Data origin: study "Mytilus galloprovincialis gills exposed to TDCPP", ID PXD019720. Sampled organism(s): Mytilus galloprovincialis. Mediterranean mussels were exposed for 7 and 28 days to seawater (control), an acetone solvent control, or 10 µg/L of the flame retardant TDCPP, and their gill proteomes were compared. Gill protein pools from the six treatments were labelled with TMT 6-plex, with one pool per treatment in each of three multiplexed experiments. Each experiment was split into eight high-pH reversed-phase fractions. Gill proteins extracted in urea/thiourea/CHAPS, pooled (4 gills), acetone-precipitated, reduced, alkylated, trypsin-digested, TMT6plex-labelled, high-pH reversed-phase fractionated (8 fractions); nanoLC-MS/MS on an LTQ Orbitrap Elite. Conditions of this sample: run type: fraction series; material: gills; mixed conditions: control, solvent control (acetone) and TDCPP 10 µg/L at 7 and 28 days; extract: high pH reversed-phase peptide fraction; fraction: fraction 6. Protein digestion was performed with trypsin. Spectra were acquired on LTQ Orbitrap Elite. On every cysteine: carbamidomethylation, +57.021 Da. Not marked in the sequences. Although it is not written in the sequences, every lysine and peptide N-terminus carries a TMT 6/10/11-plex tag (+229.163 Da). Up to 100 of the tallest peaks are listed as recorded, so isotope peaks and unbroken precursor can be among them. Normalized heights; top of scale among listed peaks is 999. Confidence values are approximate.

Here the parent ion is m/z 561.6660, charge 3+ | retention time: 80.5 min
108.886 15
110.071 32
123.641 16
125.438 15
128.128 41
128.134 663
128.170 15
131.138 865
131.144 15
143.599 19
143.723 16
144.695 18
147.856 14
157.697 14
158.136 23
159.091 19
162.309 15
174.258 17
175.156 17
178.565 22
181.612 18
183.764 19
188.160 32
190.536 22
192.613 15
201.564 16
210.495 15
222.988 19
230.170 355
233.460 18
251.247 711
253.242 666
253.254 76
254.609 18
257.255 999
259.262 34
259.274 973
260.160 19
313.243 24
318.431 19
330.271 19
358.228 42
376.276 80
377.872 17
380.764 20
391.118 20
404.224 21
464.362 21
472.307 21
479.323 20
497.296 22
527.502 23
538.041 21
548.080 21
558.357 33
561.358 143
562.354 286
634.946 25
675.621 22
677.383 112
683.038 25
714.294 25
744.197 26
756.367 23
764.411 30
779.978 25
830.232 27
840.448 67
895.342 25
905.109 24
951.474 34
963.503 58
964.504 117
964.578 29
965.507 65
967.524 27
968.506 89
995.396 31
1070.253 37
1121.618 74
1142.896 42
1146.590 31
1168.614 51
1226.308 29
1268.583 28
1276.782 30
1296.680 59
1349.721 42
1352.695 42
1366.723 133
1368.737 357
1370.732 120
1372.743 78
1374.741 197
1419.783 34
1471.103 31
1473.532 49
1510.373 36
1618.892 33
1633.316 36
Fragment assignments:
- tag reporter, 131.138
- tag reporter, 128.134
- intact tag, 230.170
- y(3), 677.383
- y(5), 968.506
- y(1), 376.276
- y(4), 840.448
- b(1), 358.228
- tag reporter, 128.128
- y(5)-NH3, 951.474
- Imm-W, 159.091
- tag reporter, 131.144
Candidate: QKQYDWK 90%
Modified residues: only the fixed ones; Elemental formula: C70[13C]12H126N15[15N]3O19; Calculated mass: 1681.9760 Da; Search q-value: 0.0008; Source protein: Actin-modulator (MGAL_10B002664, A0A8B6D0L8)